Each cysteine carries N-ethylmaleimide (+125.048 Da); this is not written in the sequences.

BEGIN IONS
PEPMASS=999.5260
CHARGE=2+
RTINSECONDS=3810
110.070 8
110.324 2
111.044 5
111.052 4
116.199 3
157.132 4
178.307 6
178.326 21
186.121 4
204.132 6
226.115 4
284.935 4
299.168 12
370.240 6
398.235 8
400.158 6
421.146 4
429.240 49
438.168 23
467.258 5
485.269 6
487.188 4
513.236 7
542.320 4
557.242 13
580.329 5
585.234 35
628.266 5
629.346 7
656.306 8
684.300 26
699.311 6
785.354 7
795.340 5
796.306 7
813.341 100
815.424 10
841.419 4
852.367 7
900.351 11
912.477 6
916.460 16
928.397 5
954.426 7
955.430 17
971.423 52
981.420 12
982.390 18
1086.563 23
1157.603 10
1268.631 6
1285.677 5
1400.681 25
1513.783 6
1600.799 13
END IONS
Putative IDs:
1. AINVSIDQAGLTGESLPQGK (99%)
Modified residues: none
Chemical formula: C85H144N24O31
Theoretical neutral mass: 1997.0429 Da
Precursor error: -2.7 ppm
Cleavages seen: 13 of 19
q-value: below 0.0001
Precursor neutral mass: 1997.037 Da
Order not fixed by the main ion series: A1-N3, G10-L11, G13-E14, P17-Q18, G19-K20
Annotation:
a2: 157.132
y2-H2O: 186.121
y2: 204.132
b3: 299.168
a4: 370.240
b4: 398.235
y4: 429.240
b5-H2O: 467.258
b5: 485.269
y5: 542.320
b6-H2O: 580.329
y6: 629.346
y8: 815.424
b8: 841.419
b9: 912.477
y9: 916.460
y11: 1086.563
y12: 1157.603
y13-NH3: 1268.631
y13: 1285.677
y14: 1400.681
y15: 1513.783
y16: 1600.799

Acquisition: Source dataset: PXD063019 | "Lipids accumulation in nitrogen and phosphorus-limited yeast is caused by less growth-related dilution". The study covers Yarrowia lipolytica and Rhodotorula toruloides. The sample: strain: IFO0880; material: cells; method: label-free data-dependent acquisition, Orbitrap Fusion Lumos. Protease: trypsin. Fragmentation = HCD.